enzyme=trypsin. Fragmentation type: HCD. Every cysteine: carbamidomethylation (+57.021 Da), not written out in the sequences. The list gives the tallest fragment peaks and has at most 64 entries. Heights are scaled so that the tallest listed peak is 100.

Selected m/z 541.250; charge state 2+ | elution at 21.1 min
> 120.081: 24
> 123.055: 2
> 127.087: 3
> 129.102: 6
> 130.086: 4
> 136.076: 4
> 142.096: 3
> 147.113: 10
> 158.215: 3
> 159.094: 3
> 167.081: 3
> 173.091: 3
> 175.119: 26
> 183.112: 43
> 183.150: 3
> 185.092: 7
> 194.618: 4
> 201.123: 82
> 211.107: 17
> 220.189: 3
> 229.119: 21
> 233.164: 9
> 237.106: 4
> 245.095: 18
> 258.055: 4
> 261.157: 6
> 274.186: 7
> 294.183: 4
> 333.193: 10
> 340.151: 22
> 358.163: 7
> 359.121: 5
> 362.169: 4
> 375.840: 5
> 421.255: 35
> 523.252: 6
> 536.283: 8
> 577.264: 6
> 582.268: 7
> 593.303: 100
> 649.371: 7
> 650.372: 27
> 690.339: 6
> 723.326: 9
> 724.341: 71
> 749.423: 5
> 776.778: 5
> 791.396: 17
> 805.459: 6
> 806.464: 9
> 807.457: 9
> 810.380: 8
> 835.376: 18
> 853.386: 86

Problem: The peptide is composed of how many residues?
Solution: Peptide length = 9 residues.

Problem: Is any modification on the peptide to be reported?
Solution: Yes, this peptide carries deamidation on Q3.

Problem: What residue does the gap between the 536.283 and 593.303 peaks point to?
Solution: The interval measures 57.020 and matches glycine (G), residue mass 57.021.

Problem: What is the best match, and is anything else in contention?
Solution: EVQ(+0.98)MGDFVR 0.99

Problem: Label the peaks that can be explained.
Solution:
  175.119 y1
  274.186 y2
  421.255 y3
  536.283 y4
  593.303 y5
  724.341 y6
  853.386 y7
  229.119 b2
  358.163 b3
  835.376 y7-H2O
  211.107 b2-H2O
  340.151 b3-H2O
  201.123 a2
  362.169 internal DFV
  120.081 imm(F)